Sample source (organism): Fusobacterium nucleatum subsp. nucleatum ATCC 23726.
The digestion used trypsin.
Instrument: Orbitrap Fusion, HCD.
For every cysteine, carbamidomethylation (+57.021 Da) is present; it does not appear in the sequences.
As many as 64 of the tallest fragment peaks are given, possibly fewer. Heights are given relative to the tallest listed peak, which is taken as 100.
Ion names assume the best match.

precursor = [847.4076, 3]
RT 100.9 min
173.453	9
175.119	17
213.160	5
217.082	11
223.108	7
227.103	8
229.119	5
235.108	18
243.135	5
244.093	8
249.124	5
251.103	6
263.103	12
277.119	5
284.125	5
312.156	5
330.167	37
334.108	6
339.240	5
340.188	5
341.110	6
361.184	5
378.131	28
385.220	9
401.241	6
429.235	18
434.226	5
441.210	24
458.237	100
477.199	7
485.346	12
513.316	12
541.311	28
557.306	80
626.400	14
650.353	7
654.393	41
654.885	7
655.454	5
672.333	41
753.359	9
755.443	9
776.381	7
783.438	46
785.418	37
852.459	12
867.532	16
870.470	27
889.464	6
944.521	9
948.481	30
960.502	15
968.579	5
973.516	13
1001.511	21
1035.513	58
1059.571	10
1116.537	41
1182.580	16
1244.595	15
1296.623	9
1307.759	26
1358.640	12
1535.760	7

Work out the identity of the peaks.
* 175.119 = y(1) +R
* 361.184 = y(3) +GE
* 458.237 = y(4) +P
* 557.306 = y(5) +V
* 672.333 = y(6) +D
* 785.418 = y(7) +L
* 948.481 = y(8) +Y
* 1035.513 = y(9) +S
* 1182.580 = y(10) +F
* 1296.623 = y(11) +N
* 385.220 = b(3) +RVE
* 541.311 = b(5) +GV
* 654.393 = b(6) +I
* 783.438 = b(7) +E
* 870.470 = b(8) +S
* 1001.511 = b(9) +M
* 1116.537 = b(10) +D
* 1244.595 = b(11) +Q
* 1358.640 = b(12) +N
* 753.359 = b(13)^2 +F
* 441.210 = y(4)-NH3
* 852.459 = b(8)-H2O
* 513.316 = a(5)
* 626.400 = a(6)
* 755.443 = a(7)
* 973.516 = a(9)
* 213.160 = internal-VI
* 217.082 = internal-ES
* 223.108 = internal-SY-CO
* 229.119 = internal-VE
* 235.108 = internal-FS
* 243.135 = internal-IE
* 244.093 = internal-DQ
* 251.103 = internal-SY
* 284.125 = internal-PGE
* 312.156 = internal-DVP
* 330.167 = internal-IES
* 334.108 = internal-SMD
* 429.235 = internal-VIES

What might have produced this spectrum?
RVEGVIESMDQNFSYLDVPGER
Conf.: confident, 99%

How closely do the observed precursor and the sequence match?
Error -0.1 ppm vs. calculated m/z 847.4077.

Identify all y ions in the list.
y1, y3, y4, y5, y6, y7, y8, y9, y10 and y11.